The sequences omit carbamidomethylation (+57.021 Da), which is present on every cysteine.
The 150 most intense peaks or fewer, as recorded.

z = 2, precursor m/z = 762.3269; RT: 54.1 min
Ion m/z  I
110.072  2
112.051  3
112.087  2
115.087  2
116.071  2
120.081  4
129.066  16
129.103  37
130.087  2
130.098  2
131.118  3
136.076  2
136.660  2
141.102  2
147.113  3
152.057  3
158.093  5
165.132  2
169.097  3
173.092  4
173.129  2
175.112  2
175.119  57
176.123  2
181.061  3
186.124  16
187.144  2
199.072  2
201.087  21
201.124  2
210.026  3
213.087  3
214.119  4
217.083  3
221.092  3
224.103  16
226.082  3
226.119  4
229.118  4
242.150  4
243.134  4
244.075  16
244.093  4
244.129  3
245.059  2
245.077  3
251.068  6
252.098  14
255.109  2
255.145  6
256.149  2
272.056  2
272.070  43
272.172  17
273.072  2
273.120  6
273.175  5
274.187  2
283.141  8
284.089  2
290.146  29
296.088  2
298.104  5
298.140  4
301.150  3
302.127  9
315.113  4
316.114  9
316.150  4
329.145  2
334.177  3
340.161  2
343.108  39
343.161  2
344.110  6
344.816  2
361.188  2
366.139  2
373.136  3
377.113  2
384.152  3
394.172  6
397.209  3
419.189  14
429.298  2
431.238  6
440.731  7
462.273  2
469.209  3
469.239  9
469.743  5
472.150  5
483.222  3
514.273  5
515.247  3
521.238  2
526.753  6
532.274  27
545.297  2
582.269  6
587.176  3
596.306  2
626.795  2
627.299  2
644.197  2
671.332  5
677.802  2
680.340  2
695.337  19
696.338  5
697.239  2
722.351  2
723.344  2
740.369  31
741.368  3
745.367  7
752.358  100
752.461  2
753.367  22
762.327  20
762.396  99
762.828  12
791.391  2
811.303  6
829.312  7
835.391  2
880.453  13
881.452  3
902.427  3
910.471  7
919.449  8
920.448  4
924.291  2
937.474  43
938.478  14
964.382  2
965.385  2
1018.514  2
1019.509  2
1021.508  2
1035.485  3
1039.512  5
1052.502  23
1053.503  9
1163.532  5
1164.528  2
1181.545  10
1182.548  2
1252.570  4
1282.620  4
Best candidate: [Gln->pyro-Glu]-QCAEDGKGYLEDR (prob. 0.99)
Theoretical neutral mass: 1522.6358 Da
Matched peaks:
* 112.087 = imm R-NH3
* 136.076 = imm Y
* 158.093 = y1-NH3
* 173.092 = int AE-CO
* 175.119 = y1
* 176.123 = y1 13C
* 186.124 = int GK
* 201.087 = int AE
* 217.083 = int ED-CO
* 221.092 = int GY
* 243.134 = int LE
* 244.075 = a2
* 245.077 = int ED
* 272.070 = b2
* 273.072 = b2 13C
* 273.120 = y2-NH3
* 290.146 = y2
* 298.104 = int AED-H2O
* 301.150 = int DGK
* 315.113 = a3
* 316.114 = int AED
* 334.177 = int GYL
* 343.108 = b3
* 344.110 = b3 13C
* 373.136 = int AEDG
* 419.189 = y3
* 440.731 = y7++
* 462.273 = int KGYL
* 469.239 = y8++
* 469.743 = y8++ 13C
* 472.150 = b4
* 515.247 = y4-NH3
* 526.753 = y9++
* 532.274 = y4
* 582.269 = y10-H2O++
* 587.176 = b5
* 626.795 = y11++
* 627.299 = y11++ 13C
* 644.197 = b6
* 695.337 = y5
* 696.338 = y5 13C
* 752.358 = y6
* 753.367 = y6 13C
* 762.327 = precursor++
* 762.828 = precursor++ 13C
* 811.303 = b8-H2O
* 829.312 = b8
* 880.453 = y7
* 881.452 = y7 13C
* 937.474 = y8
* 938.478 = y8 13C
* 1052.502 = y9
* 1053.503 = y9 13C
* 1163.532 = y10-H2O
* 1164.528 = y10-H2O 13C
* 1181.545 = y10
* 1182.548 = y10 13C
* 1252.570 = y11

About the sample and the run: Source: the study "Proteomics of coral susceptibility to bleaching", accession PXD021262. Sample details: organism: Montipora capitata; material: coral tissue and skeletal matrix. Protein digestion was performed with trypsin. Peptides were fragmented with HCD and the spectra were recorded on Q Exactive.